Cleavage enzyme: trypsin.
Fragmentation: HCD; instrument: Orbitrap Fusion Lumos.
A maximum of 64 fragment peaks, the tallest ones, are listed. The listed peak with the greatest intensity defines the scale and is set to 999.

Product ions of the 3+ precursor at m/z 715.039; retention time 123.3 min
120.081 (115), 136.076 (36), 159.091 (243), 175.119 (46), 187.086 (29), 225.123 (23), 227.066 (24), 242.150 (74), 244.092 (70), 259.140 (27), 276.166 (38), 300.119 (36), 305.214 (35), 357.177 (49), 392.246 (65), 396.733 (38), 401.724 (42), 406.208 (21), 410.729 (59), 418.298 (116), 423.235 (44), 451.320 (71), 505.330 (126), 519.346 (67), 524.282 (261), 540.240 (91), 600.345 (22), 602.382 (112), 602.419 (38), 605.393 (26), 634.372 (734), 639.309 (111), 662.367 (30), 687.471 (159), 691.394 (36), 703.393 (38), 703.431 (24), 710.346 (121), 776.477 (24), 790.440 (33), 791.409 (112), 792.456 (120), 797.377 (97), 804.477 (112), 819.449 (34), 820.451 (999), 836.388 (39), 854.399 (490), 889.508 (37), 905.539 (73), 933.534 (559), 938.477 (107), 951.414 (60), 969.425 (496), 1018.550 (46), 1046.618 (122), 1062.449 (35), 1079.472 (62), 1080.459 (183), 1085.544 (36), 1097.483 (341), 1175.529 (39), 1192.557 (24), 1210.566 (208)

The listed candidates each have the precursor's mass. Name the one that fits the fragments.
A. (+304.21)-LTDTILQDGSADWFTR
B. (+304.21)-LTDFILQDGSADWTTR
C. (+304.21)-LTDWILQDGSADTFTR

Chosen: C ((+304.21)-LTDWILQDGSADTFTR). Matched fragment ions of the b and y series: 6 for A, 6 for B and 17 for C.

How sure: secure, 99%
Interpreted peaks:
y1	175.119
y2	276.166
y3	423.235
y4	524.282
y5	639.309
y6	710.346
y7	797.377
y8	854.399
y9	969.425
y10	1097.483
y11	1210.566
b1	418.298
b2	519.346
b3	634.372
b4	820.451
b5	933.534
b6	1046.618
y2-NH3	259.140
y3-NH3	406.208
y8-H2O	836.388
y9-H2O	951.414
y10-H2O	1079.472
y10-NH3	1080.459
y10-H2O²⁺	540.240
y11-H2O	1192.557
a4	792.456
a5	905.539
LQ internal	242.150
QD internal	244.092
LQD internal	357.177
imm(F)	120.081
imm(W)	159.091
cleaved tag	305.214